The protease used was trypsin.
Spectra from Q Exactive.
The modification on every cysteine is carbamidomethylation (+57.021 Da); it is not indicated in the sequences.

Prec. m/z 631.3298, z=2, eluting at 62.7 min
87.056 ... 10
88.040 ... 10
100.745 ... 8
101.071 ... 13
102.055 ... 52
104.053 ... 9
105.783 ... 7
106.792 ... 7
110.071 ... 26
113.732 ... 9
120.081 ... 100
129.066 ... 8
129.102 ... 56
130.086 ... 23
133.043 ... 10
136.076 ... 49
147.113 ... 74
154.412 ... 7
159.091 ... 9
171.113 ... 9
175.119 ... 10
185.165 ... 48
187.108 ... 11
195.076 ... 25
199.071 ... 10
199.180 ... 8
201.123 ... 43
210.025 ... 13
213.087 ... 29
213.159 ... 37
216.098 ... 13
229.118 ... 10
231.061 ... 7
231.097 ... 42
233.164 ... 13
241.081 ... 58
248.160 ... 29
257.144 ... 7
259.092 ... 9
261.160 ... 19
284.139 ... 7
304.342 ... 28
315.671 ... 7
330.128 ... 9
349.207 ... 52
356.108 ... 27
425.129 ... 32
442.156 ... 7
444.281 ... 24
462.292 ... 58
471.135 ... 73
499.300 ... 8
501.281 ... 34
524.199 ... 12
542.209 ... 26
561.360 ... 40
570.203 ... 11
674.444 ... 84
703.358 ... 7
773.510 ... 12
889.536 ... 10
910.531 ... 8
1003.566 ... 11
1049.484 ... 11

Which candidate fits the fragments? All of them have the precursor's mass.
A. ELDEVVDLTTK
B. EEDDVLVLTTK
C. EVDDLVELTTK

B. How many b and y ions match? 4 for A, 9 for B and 5 for C.

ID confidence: almost certain, 99%
Matched peaks: immonium D (88.040); a1 (102.055); y1-H2O (129.102); y1-NH3 (130.086); y1 (147.113); internal VL-CO (185.165); internal VL (213.159); internal DD (231.061); a2 (231.097); b2-H2O (241.081); y2 (248.160); b2 (259.092); internal DDV (330.128); y3 (349.207); b3-H2O (356.108); y4-H2O (444.281); y4 (462.292); b4-H2O (471.135); y5 (561.360); b5-H2O (570.203); y6 (674.444); y7 (773.510); y9 (1003.566)